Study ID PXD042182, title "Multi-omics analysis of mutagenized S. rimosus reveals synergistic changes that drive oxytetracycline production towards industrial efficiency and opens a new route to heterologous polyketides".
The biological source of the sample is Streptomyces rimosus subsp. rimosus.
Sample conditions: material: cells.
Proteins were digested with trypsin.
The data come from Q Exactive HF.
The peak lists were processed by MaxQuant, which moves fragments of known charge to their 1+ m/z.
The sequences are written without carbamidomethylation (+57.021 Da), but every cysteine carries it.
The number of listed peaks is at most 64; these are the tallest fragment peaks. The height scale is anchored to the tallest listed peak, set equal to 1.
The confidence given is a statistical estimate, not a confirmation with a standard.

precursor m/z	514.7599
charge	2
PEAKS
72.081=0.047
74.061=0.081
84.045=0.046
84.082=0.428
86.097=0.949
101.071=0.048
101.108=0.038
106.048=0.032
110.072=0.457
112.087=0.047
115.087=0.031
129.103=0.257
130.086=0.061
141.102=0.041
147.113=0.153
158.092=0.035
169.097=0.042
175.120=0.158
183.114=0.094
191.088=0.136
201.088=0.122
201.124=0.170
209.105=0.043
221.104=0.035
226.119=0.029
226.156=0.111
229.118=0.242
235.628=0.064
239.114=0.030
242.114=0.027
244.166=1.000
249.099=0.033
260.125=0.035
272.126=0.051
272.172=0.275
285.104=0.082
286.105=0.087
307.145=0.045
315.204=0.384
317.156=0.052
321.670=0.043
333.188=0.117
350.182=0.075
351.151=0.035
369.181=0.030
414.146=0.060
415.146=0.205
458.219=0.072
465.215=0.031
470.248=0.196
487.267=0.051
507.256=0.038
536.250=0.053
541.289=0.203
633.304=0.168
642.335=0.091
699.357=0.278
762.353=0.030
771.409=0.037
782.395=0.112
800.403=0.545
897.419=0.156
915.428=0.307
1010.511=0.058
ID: IDTGTAHSAR
Conf.: 99%
PTMs: none
Molecular formula: C41H69N15O16
Error: +0.6 ppm
Backbone bonds with an ion: 8 of 9
Order not shown by the fragments: S8-A9
Assigned peaks:
86.097 L/I immonium
800.403 y8
110.072 H immonium
915.428 y9
699.357 y7
229.118 b2
541.289 y5
470.248 y4
201.124 a2
175.120 y1
897.419 y9-H2O
333.188 y3
782.395 y8-H2O
642.335 y6
74.061 T immonium
350.182 y7++
458.219 y9++
112.087 R-NH3 immonium
209.105 int AH
321.670 y6++
158.092 y1-NH3
260.125 int TGT
369.181 b4-H2O
242.114 int TGT-H2O